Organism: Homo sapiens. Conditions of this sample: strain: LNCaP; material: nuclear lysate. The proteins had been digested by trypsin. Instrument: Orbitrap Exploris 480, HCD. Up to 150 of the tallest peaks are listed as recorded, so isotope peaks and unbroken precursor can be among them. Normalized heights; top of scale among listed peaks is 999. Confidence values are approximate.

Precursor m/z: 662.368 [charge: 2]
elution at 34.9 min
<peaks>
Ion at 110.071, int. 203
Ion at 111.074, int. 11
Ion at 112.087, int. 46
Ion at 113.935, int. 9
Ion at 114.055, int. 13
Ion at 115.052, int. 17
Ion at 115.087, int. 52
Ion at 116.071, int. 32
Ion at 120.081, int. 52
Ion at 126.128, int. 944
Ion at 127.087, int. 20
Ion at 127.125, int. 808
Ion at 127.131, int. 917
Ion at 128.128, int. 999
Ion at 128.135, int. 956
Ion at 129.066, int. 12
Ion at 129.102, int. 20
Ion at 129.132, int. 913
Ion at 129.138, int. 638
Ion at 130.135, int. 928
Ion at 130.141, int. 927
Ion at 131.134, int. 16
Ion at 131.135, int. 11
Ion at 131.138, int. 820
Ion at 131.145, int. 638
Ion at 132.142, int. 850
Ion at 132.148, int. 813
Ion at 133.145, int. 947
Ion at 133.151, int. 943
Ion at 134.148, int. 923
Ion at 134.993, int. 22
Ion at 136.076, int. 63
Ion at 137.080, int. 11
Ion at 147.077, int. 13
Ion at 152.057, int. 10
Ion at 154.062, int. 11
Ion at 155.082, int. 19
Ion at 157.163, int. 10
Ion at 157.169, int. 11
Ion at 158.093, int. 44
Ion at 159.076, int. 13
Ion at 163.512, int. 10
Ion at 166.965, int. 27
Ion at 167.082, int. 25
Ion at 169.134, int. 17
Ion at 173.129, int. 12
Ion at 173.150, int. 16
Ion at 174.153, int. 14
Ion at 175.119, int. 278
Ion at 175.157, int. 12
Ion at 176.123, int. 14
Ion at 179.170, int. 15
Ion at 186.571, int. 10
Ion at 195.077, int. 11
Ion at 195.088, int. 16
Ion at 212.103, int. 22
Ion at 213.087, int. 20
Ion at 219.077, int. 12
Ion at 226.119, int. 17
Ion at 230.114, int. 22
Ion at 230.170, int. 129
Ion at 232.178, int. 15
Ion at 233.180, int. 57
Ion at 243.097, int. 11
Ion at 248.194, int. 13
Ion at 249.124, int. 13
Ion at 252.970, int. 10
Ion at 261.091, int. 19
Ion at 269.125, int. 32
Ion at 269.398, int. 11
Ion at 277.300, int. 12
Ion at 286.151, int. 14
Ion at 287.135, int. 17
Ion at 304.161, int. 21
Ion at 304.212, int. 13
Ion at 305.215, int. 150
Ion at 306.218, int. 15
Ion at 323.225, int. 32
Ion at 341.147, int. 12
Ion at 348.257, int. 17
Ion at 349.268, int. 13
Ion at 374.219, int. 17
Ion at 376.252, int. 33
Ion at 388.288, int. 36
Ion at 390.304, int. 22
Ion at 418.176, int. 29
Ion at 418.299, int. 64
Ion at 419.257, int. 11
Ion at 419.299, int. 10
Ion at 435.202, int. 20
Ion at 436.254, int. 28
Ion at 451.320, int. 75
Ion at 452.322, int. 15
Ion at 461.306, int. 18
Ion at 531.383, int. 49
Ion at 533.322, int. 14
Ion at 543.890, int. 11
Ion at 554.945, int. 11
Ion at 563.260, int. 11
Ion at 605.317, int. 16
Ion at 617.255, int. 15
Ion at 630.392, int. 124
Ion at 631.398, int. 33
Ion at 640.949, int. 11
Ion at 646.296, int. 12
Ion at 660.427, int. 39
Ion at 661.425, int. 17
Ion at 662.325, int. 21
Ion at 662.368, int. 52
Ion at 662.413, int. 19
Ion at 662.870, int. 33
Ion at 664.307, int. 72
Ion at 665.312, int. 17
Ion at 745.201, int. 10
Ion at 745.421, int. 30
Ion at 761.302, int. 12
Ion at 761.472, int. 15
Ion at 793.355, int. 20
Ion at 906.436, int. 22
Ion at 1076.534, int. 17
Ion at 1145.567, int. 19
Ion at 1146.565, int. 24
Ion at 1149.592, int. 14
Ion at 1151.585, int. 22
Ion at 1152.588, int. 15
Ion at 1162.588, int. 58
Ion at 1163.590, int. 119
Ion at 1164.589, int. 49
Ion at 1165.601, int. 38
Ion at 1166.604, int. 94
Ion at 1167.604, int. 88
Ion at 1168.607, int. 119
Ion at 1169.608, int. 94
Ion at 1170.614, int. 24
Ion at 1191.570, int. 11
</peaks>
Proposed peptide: [TMTpro]-LIETQMER 99%
PTMs: a TMTpro tag on the N-terminus
Molecular formula: C50[13C]7H99N13[15N]2O18S
Calculated mass: 1322.7189 Da
Share of listed intensity explained: 85%
Source protein: CCR4-NOT transcription complex subunit 3 (CNOT3, O75175)
Residues: 83-90
Organism: Homo sapiens
Stretches of unproven order: none
Identified fragments: 175.119: y1 +R, 304.161: y2 +E, 435.202: y3 +M, 563.260: y4 +Q, 664.307: y5 +T, 793.355: y6 +E, 906.436: y7 +I, 418.299: b1 +[TMTpro]-L, 531.383: b2 +I, 660.427: b3 +E, 761.472: b4 +T, 158.093: y1-NH3, 286.151: y2-H2O, 287.135: y2-NH3, 418.176: y3-NH3, 646.296: y5-H2O, 390.304: a1, 662.368: p++, 112.087: Imm-R-NH3, 305.215: cleaved tag, 126.128: tag reporter, 127.125: tag reporter, 127.131: tag reporter, 128.128: tag reporter, 128.135: tag reporter, 129.132: tag reporter, 129.138: tag reporter, 130.135: tag reporter, 130.141: tag reporter, 131.134: tag reporter, 131.135: tag reporter, 131.138: tag reporter, 131.145: tag reporter, 132.142: tag reporter, 132.148: tag reporter, 133.145: tag reporter, 133.151: tag reporter, 134.148: tag reporter, 176.123: y1 M+1, 306.218: cleaved tag M+1, 419.299: b1 M+1, 661.425: b3 M+1, 662.870: p++ M+1, 665.312: y5 M+1